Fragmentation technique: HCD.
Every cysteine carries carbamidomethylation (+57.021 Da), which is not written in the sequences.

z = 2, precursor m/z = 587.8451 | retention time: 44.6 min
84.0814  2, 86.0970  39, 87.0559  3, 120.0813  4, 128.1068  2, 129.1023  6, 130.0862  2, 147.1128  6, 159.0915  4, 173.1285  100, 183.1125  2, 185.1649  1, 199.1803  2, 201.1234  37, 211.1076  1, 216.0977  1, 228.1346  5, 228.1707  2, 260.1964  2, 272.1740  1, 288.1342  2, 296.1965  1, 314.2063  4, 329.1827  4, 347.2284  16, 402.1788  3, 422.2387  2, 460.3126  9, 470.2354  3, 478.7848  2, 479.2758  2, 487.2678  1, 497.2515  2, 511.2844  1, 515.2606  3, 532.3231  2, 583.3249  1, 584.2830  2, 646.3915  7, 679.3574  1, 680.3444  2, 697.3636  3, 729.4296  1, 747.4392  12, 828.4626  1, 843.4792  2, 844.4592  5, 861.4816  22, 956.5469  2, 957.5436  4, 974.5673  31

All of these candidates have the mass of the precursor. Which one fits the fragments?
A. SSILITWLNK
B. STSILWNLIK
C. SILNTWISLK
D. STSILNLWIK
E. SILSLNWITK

Answer: C (SILNTWISLK). Matched b and y ions: 1 for A, 2 for B, 11 for C, 2 for D and 5 for E.

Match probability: 0.99
Ions assigned: 84.0814 imm. K-17, 86.0970 imm. L/I, 87.0559 imm. N, 129.1023 y(1)-18, 130.0862 y(1)-17, 147.1128 y(1), 159.0915 imm. W, 173.1285 a(2), 183.1125 b(2)-18, 201.1234 b(2), 216.0977 NT internal, 228.1346 LN internal, 260.1964 y(2), 288.1342 TW internal, 296.1965 b(3)-18, 314.2063 b(3), 329.1827 LNT internal, 347.2284 y(3), 402.1788 NTW internal, 422.2387 y(7)-18(2+), 460.3126 y(4), 478.7848 y(8)-18(2+), 479.2758 y(8)-17(2+), 511.2844 b(5)-18, 515.2606 LNTW internal, 646.3915 y(5), 697.3636 b(6)-18, 729.4296 y(6)-18, 747.4392 y(6), 828.4626 b(7), 843.4792 y(7)-18, 844.4592 y(7)-17, 861.4816 y(7), 956.5469 y(8)-18, 957.5436 y(8)-17, 974.5673 y(8)